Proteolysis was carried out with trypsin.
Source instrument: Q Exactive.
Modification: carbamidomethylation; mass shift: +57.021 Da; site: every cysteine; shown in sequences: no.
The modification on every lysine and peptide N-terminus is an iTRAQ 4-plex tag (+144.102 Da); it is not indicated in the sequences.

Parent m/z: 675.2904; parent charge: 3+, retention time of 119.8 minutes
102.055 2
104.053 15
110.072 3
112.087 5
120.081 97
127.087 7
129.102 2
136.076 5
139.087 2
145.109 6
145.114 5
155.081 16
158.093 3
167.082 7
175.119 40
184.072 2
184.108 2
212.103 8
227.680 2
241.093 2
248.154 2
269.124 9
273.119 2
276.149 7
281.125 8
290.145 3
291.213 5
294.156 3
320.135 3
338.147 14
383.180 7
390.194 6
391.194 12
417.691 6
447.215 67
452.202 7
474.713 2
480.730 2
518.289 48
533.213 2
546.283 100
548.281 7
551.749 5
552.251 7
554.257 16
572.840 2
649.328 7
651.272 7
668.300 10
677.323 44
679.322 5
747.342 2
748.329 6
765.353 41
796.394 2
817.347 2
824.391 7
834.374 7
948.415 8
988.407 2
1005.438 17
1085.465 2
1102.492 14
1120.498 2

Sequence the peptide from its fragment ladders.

Precursor at m/z 675.2904 and 3+, hence neutral mass 2022.849 Da.

y ladder, starting at 19.018 for water plus a proton, read from the C-terminus:
y1 175.119: +156.101 = R
y2 290.145: +115.026 = D
y3 391.194: +101.049 = T
y4 554.257: +163.063 = Y
y5 668.300: +114.043 = N
y6 765.353: +97.053 = P
Intact peptide (MH+) less the final y ion: 1258.50 = an unread stretch

Stepping through the b ions from the N-terminus, beginning from a proton (1.007):
b1 276.149: +275.142 = M with the terminal +144.10
b2 390.194: +114.045 = N
b3 447.215: +57.021 = G
b4 546.283: +99.068 = V
b5 677.323: +131.040 = M
b6 824.391: +147.068 = F

b 824.391 plus y 765.353 differs from the neutral mass plus two protons by 435.12 = an unread stretch

What the steps support is MNGVMF<gap 435.12>PNYTDR; they leave the rest open.

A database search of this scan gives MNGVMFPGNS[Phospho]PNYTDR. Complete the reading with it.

435.12 = PGNS[Phospho] (calculated 435.116)
The whole peptide comes to 2022.845 Da, against 2022.849 measured.

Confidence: high, 99%
Peak annotations:
- Imm-M, 104.053
- Imm-R-17, 112.087
- Imm-F, 120.081
- internal PG-28, 127.087
- Imm-Y, 136.076
- tag ion, 145.109
- internal PG, 155.081
- y1-17, 158.093
- y1, 175.119
- internal PN-28, 184.108
- internal PN, 212.103
- a1, 248.154
- internal PGN, 269.124
- y2-17, 273.119
- b1, 276.149
- y2, 290.145
- y6(2+), 383.180
- b2, 390.194
- y3, 391.194
- y7-98(2+), 417.691
- b3, 447.215
- y8-98(2+), 474.713
- a4, 518.289
- b4, 546.283
- y10-98(2+), 551.749
- y10-98(2+) iso1, 552.251
- y4, 554.257
- a5, 649.328
- y5-17, 651.272
- y5, 668.300
- b5, 677.323
- y6-18, 747.342
- y6-17, 748.329
- y6, 765.353
- a6, 796.394
- b6, 824.391
- y7-98, 834.374
- y8-98, 948.415
- y9-98, 1005.438
- y10-98, 1102.492